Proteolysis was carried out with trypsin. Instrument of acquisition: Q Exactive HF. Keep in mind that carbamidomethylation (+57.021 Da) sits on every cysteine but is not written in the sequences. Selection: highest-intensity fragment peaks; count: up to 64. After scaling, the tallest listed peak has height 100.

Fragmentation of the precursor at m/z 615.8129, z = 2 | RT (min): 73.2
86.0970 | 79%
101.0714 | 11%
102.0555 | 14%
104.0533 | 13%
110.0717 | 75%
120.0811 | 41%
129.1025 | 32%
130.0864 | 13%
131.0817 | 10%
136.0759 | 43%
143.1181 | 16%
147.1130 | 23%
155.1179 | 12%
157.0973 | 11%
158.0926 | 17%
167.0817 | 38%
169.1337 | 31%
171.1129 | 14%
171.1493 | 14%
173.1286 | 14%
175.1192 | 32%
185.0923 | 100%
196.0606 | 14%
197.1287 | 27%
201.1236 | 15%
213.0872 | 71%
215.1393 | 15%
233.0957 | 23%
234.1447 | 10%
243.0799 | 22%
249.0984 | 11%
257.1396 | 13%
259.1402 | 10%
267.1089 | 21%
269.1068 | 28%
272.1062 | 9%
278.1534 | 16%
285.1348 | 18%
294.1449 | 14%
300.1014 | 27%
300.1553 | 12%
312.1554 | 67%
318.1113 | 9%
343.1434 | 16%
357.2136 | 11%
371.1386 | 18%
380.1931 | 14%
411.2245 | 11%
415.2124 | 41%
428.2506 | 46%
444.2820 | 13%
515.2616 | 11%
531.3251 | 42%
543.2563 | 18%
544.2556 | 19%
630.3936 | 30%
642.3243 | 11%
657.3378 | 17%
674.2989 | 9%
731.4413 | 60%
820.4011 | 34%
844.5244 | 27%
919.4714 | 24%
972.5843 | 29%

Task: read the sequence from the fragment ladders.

The precursor, m/z 615.8129 with charge state 2+, has neutral mass 1229.611 Da.

In the y series, reading runs from the C-terminus and begins at water plus a proton (19.018):
y1 147.1130: +128.0952 = K
y2 278.1534: +131.0404 = M
y3 415.2124: +137.0590 = H
y4 544.2556: +129.0432 = E
y5 657.3378: +113.0822 = L/I
y6 820.4011: +163.0633 = Y
y7 919.4714: +99.0703 = V
From the final y ion to the full peptide (MH+): 311.15 = a gap (residues unknown)

The b ladder begins at 1.007 (a proton) and is read from the N-terminus:
b2 213.0872: +212.0799 = tentatively D + P, order unknown
b3 312.1554: +99.0682 = V
b4 411.2245: +99.0691 = V

Sequence with mass gaps: [212.0799 Da]VVYLEHMK. Any L could be I.

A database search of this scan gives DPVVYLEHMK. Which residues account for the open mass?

212.0799: DP, 212.080 by calculation
Total: 1229.611 Da calculated, 1229.611 Da from the precursor.

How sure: 0.99
Fragment annotation: 86.0970 is imm L/I; 102.0555 is imm E; 104.0533 is imm M; 110.0717 is imm H; 129.1025 is y1-H2O; 130.0864 is y1-NH3; 136.0759 is imm Y; 147.1130 is y1; 169.1337 is internal-PV-CO; 185.0923 is a2; 197.1287 is internal-PV; 213.0872 is b2; 249.0984 is internal-EH-H2O; 267.1089 is internal-EH; 269.1068 is internal-HM; 278.1534 is y2; 294.1449 is b3-H2O; 312.1554 is b3; 380.1931 is internal-LEH; 411.2245 is b4; 415.2124 is y3; 543.2563 is internal-YLEH; 544.2556 is y4; 657.3378 is y5; 820.4011 is y6; 919.4714 is y7